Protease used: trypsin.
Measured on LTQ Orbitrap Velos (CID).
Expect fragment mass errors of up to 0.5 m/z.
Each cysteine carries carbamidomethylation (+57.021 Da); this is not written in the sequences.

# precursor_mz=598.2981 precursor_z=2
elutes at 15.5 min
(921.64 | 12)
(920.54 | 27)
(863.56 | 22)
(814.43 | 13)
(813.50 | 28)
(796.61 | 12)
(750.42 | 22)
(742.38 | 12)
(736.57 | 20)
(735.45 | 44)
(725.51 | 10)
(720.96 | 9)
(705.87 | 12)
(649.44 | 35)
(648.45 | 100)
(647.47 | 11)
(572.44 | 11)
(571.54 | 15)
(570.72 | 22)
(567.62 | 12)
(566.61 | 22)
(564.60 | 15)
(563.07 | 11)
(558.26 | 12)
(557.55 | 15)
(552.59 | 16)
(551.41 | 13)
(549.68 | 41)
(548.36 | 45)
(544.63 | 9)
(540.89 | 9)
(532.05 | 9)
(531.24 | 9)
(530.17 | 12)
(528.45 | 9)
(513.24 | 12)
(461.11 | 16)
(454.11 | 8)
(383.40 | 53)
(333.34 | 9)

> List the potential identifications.
M(ox)QGQSPPAPTR(+10) (almost certain)

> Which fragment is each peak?
m/z 333.34: b3
m/z 383.40: y3
m/z 461.11: b4 or y9^2+
m/z 548.36: b5
m/z 551.41: y5
m/z 648.45: y6
m/z 649.44: y6 M+1
m/z 735.45: y7
m/z 736.57: y7 M+1
m/z 742.38: b7
m/z 813.50: b8
m/z 814.43: b8 M+1
m/z 863.56: y8
m/z 920.54: y9
m/z 921.64: y9 M+1

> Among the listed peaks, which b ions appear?
b3, b5, b7 and b8.

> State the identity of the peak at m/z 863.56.
The peak at m/z 863.56 is assigned to y8, which represents the last 8 residues (QSPPAPTR), charge 1+.

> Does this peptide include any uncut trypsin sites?
Zero.

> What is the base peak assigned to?
m/z 648.45 is assigned as y6, that is, the last 6 residues (PPAPTR), charge 1+.